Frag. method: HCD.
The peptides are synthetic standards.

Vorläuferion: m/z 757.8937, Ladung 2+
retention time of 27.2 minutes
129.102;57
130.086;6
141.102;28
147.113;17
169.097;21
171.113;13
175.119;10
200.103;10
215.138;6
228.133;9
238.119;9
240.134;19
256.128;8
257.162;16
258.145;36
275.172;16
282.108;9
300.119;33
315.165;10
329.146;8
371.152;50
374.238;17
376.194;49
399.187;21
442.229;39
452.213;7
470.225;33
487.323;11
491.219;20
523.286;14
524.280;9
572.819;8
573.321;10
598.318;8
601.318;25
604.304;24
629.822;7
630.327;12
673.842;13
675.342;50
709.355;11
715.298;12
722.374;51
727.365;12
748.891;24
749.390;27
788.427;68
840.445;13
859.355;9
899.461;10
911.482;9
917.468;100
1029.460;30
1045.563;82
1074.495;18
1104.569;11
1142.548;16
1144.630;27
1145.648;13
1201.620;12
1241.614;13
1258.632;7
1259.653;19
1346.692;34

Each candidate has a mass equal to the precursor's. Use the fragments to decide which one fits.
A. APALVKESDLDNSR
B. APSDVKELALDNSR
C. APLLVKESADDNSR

The answer is B, APSDVKELALDNSR. For the b and y ions, the match counts are 10 for A, 24 for B and 7 for C.

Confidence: secure, 99%
Annotation:
  141.10 a(2)
  169.10 b(2)
  175.12 y(1)
  228.13 a(3)
  238.12 b(3)-H2O
  240.13 internal-KE-H2O
  256.13 b(3)
  258.15 internal-KE
  282.11 internal-PSD-H2O
  300.12 internal-PSD
  371.15 b(4)
  376.19 y(3)
  399.19 internal-PSDV
  442.23 a(5)
  452.21 b(5)-H2O
  470.23 b(5)
  491.22 y(4)
  523.29 y(9)^2
  572.82 y(10)^2
  573.32 y(10)^2 M+1
  598.32 b(6)
  604.30 y(5)
  630.33 y(11)^2
  673.84 y(12)^2
  675.34 y(6)
  709.36 b(7)-H2O
  722.37 y(13)^2
  727.37 b(7)
  748.89 parent-H2O^2
  749.39 parent-H2O^2 M+1
  788.43 y(7)
  840.45 b(8)
  899.46 y(8)-H2O
  911.48 b(9)
  917.47 y(8)
  1045.56 y(9)
  1144.63 y(10)
  1259.65 y(11)
  1346.69 y(12)